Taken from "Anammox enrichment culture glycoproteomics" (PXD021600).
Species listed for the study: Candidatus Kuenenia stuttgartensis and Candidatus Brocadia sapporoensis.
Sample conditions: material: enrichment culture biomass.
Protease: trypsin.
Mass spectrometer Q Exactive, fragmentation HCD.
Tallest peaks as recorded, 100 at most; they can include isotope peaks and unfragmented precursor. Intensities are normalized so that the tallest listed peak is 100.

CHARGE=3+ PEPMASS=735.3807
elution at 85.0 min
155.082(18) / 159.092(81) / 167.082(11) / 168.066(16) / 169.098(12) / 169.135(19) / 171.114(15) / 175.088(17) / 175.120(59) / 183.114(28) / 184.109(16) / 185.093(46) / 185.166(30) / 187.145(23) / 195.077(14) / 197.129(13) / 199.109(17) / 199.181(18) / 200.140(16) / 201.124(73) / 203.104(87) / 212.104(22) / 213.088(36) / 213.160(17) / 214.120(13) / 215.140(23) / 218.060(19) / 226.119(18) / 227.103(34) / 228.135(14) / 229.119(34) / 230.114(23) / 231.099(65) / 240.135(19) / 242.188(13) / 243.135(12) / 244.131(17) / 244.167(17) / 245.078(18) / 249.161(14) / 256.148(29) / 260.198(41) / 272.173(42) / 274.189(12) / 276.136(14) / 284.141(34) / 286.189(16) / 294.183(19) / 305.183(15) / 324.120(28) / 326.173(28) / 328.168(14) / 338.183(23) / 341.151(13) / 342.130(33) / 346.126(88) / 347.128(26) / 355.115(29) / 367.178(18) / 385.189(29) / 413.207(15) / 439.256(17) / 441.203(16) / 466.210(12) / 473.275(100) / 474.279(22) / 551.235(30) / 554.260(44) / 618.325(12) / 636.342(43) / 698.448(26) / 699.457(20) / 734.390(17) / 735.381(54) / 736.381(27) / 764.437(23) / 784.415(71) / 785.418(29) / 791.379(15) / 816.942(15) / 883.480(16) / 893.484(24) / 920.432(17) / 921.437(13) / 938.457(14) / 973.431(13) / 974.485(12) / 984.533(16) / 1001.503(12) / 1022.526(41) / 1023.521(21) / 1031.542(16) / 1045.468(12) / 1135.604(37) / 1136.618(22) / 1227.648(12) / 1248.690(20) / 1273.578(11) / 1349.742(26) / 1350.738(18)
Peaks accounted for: 305.183 y3 +GTK, 473.275 y5 +PA, 636.342 y6 +Y, 764.437 y7 +K, 893.484 y8 +E, 1022.526 y9 +E, 1135.604 y10 +I, 1248.690 y11 +I, 1349.742 y12 +T, 816.942 y14++ +PW, 230.114 b2 +QT, 228.135 y5-H2O++, 618.325 y6-H2O, 212.104 b2-H2O, 213.088 b2-NH3, 341.151 b3-H2O, 342.130 b3-NH3, 441.203 b4-NH3, 554.260 b5-H2O, 938.457 b8-H2O, 735.381 p+++, 226.119 int(PAG), 367.178 int(PWT-H2O), 385.189 int(PWT), 159.092 imm(W), 474.279 y5 M+1, 1023.521 y9 M+1, 1350.738 y12 M+1
Peptide: QTEVNPWTIIEEKYPAGTK, secure, 99%
Modified residues: none; Chemical formula: C100H154N24O32; Theoretical neutral mass: 2203.1161 Da; Error: +1.9 ppm; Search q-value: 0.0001; Residues whose order the peaks leave open: Q1-T2, E3-N5, P6-W7, P15-A16, G17-K19